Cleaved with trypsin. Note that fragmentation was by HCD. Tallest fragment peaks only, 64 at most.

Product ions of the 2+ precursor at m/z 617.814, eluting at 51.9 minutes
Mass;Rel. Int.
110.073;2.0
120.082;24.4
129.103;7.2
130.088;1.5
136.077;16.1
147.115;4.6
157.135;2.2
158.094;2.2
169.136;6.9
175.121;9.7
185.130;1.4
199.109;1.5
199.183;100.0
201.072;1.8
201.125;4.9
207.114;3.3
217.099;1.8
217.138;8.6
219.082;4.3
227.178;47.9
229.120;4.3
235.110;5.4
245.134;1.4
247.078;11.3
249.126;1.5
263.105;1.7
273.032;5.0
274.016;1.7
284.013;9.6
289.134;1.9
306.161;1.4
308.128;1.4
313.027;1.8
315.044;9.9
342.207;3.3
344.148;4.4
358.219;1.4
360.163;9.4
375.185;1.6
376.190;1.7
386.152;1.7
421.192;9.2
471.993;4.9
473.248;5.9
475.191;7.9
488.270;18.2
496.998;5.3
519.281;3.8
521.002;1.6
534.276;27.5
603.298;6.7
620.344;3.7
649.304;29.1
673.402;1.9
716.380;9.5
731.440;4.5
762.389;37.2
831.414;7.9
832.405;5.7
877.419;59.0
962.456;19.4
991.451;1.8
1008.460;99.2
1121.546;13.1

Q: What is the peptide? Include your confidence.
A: LLMDLDIN[Deamidated]MR
Posterior probability: 99%

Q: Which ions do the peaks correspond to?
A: 158.09 -> y1-NH3+, 175.12 -> y1+, 199.18 -> a2+, 201.13 -> int. DL-CO, 217.14 -> int. LM-CO, 219.08 -> int. MD-CO, 227.18 -> b2+, 229.12 -> int. DL, 245.13 -> int. LM, 247.08 -> int. MD, 289.13 -> y2-NH3+, 306.16 -> y2+, 342.21 -> int. LDI, 344.15 -> int. DLD, 358.22 -> b3+, 360.16 -> int. LMD, 421.19 -> y3+, 473.25 -> b4+, 475.19 -> int. MDLD, 534.28 -> y4+, 649.30 -> y5+, 762.39 -> y6+, 877.42 -> y7+, 1008.46 -> y8+, 1121.55 -> y9+

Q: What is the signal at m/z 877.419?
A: m/z 877.419 corresponds to y7+, i.e. the last 7 residues (DLDINMR), charge 1+.

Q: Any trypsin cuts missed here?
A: Count: 0.

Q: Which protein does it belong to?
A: Dual specificity mitogen-activated protein kinase kinase 3 (MAP2K3, P46734), residues 107 to 116.

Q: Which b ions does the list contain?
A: b2, b3 and b4.